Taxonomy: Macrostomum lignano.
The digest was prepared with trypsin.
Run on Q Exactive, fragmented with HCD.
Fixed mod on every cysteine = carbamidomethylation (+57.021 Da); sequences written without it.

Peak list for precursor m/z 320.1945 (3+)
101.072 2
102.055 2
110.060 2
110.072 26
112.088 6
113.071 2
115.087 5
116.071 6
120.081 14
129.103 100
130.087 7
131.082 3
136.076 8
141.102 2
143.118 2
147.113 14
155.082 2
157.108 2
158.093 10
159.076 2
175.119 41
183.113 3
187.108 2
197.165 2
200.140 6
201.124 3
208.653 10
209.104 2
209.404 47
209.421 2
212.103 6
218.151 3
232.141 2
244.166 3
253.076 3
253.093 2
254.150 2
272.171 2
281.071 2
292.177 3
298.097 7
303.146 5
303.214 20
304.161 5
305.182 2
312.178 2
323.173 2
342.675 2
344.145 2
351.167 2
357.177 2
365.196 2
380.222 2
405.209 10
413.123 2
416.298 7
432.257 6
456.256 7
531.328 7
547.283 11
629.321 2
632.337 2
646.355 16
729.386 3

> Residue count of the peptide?
The peptide has 8 residues.

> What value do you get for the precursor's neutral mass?
Mass (neutral) 957.562 Da, computed as (m/z − 1.00728) × 3.

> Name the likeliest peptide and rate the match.
AKLDDLKR
How sure: 98%

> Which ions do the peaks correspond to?
112.088 imm. R-NH3, 157.108 y(1)-H2O, 158.093 y(1)-NH3, 175.119 y(1), 183.113 b(2)-NH3, 200.140 b(2), 208.653 y(3)++, 303.214 y(2), 344.145 internal LDD, 380.222 y(6)++, 416.298 y(3), 531.328 y(4), 629.321 y(5)-NH3, 646.355 y(5)

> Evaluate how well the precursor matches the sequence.
The deviation from the calculated m/z of 320.1942 is +1.0 ppm.